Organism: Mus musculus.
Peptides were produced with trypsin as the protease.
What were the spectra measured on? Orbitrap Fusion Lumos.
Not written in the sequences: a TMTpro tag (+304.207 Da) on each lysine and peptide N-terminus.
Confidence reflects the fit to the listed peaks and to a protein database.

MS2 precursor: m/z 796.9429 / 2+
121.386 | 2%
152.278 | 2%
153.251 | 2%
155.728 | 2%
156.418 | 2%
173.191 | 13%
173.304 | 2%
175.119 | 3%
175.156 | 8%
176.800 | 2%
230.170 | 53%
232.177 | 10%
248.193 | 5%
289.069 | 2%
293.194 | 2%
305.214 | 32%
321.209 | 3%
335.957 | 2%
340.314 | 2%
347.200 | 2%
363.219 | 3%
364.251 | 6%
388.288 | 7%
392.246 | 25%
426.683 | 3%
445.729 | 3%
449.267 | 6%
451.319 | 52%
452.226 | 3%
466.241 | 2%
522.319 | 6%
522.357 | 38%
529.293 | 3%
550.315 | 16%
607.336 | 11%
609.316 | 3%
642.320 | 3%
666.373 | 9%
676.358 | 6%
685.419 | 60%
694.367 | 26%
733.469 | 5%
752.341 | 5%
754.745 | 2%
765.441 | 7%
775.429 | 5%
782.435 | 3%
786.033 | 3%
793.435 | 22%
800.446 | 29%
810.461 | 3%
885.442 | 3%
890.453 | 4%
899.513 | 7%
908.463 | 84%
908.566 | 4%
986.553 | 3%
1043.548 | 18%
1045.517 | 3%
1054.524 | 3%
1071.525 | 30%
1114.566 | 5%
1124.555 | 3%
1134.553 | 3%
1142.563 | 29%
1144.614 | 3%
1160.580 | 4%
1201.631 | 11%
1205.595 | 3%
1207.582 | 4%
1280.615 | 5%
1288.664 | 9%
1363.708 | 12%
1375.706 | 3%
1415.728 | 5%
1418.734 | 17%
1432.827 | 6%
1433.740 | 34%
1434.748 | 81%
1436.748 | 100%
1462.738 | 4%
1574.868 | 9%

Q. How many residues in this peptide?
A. 10 amino acid residues.

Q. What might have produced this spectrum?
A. SGGTSDSFVK, 90%

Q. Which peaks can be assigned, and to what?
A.
m/z 305.21: cleaved tag
m/z 364.25: a1+
m/z 392.25: b1+
m/z 449.27: b2+
m/z 451.32: y1+
m/z 607.34: b4+
m/z 666.37: a5+
m/z 676.36: b5-H2O+
m/z 694.37: b5+
m/z 899.51: y5+
m/z 986.55: y6+
m/z 1114.57: a9+
m/z 1124.56: b9-H2O+
m/z 1142.56: b9+
m/z 1144.61: y8+
m/z 1201.63: y9+

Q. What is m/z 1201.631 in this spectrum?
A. The annotation at m/z 1201.631 is y9+, which stands for the last 9 residues (GGTSDSFVK), charge 1+.

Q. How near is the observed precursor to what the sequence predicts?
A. That is an error of +0.6 ppm, since the calculated m/z is 796.9424.